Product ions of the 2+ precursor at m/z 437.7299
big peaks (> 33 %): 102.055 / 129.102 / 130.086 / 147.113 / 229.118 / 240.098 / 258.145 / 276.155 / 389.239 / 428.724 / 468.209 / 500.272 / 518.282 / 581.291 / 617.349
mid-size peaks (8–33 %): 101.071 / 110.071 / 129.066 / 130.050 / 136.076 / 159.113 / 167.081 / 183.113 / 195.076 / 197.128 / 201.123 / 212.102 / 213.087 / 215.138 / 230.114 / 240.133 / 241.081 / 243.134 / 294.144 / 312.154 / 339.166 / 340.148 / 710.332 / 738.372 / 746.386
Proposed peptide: QEVEIEK
ID confidence: confident, 99%
Precursor mass error: +1.0 ppm | Intensity explained: 80% | Order not shown by the fragments: none
Peak identities: a1 101.07 | immonium E 102.06 | y1-18 129.10 | y1-17 130.09 | y1 147.11 | int. EV-28 201.12 | int. EI-28 215.14 | int. EV 229.12 | a2 230.11 | b2-18 240.10 | b2-17 241.08 | int. EI 243.13 | y2-18 258.15 | y2 276.16 | b3-18 339.17 | b3-17 340.15 | y3 389.24 | precursor-18^2+ 428.72 | b4-18 468.21 | y4-18 500.27 | y4 518.28 | b5-18 581.29 | y5 617.35 | b6-18 710.33 | y6 746.39

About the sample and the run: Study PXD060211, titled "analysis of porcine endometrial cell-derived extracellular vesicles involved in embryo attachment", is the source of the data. The sample was sourced from Sus scrofa domesticus. The study asks how hormone treatment of primary porcine endometrial cells changes the protein cargo of their secreted extracellular vesicles and their effect on embryo attachment. Vesicles from untreated cells and from cells treated with diestrus-like estradiol plus progesterone were compared by proteomics, with three biological replicates per group. EVs isolated from serum-free conditioned medium of primary endometrial cells; proteins separated by 12.5% SDS-PAGE, in-gel trypsin digestion; nano-RP C18 LC (100 min gradient) on Q Exactive Plus, DDA; emPAI quantification. Conditions of this sample: strain: primary endometrial cells; material: extracellular vesicles from cell culture medium; medium: DMEM without fetal bovine serum. Digestion: trypsin.